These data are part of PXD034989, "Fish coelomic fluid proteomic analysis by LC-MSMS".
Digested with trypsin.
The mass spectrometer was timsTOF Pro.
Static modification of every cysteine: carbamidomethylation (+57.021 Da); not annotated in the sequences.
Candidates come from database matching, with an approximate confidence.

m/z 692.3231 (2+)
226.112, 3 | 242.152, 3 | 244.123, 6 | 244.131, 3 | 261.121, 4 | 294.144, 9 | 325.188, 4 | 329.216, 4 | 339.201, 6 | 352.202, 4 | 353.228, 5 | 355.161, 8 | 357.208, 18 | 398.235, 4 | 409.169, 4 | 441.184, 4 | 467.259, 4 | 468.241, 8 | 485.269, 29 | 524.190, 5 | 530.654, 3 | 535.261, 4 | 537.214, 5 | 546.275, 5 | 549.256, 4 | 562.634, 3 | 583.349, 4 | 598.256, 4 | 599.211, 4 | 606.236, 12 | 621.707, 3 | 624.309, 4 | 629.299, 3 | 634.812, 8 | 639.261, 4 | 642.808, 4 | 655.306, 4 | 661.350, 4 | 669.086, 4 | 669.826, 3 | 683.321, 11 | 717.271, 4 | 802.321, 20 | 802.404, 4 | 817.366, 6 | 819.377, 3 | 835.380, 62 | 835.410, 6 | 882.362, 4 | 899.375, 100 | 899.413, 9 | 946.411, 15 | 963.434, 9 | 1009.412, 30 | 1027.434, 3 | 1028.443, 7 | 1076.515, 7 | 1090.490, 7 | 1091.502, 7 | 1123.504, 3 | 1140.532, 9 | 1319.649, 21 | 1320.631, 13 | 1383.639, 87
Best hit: DKLQPYTEDM(+15.99)K
Conf.: almost certain
Calculated mass: 1382.6388 Da
Error: -5.2 ppm
Intensity explained: 71%
Cleavages seen: 8 of 10
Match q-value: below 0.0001
From protein: Apolipoprotein A-I-like (LOC116042665, A0A8D0A1Z6)
Residues: 125-135
Neutral mass: 1382.632 Da
Residues the ladder does not order: T7-E8, M10-K11
Peak annotations:
y2 +M(+15.99)K 294.14
y3 +D 409.17
y5 +TE 639.26
y6 +Y 802.32
y7 +P 899.38
y8 +Q 1027.43
y9 +L 1140.53
y10^2 +K 634.81
b2 +DK 244.13
b3 +L 357.21
b4 +Q 485.27
b9 1090.49
y7-64 835.38
y7-17 882.36
y7-18^2 441.18
y8-64 963.43
y8-18 1009.41
y9-64 1076.52
y9-17 1123.50
b3-18 339.20
b4-18 467.26
b4-17 468.24
a3 329.22
prec-18^2 683.32
prec 1383.64
int PY 261.12
int PYTED 606.24
b9 iso1 1091.50